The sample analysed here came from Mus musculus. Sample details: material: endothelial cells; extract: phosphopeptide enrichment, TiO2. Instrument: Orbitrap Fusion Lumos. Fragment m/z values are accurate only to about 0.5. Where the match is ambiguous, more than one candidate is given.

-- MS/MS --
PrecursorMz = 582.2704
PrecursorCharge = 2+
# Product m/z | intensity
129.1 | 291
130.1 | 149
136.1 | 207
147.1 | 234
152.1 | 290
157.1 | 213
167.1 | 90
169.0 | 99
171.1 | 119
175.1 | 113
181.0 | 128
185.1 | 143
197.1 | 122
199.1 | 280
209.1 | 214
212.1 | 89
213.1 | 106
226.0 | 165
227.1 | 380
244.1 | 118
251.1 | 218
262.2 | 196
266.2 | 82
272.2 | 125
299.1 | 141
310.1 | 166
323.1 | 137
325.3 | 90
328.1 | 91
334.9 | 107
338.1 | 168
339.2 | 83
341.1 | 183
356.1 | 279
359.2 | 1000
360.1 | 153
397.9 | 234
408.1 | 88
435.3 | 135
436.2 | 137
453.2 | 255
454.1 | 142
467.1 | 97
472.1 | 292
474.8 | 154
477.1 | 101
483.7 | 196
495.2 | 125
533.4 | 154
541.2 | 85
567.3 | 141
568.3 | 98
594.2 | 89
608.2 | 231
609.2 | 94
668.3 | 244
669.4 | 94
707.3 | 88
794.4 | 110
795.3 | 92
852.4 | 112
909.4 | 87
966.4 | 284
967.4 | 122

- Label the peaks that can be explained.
  147.1: y1
262.2: y2
359.2: y3
472.1: y4
668.3: y6
334.9: y6^2
157.1: b2
272.2: b3
341.1: y3-H2O
794.4: y8-H3PO4
909.4: y9-H3PO4
966.4: y10-H3PO4
495.2: b6-H3PO4
594.2: b7-H3PO4
707.3: b8-H3PO4
129.1: a2 or y1-H2O
244.1: a3 or y2-H2O
360.1: y3+i
669.4: y6+i
967.4: y10-H3PO4+i

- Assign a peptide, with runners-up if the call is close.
  1. VGDGS(ph)PVLPDK (prob. 99%)

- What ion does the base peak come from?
  The identity of the m/z 359.2 peak is y3: the last 3 residues (PDK), charge 1+.

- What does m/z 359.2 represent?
  At m/z 359.2: y3, corresponding to the last 3 residues (PDK), charge 1+.

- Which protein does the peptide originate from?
  ADP-ribosylation factor-like protein 6-interacting protein 6 (Arl6ip6, Q8BH07), residues 76 to 86.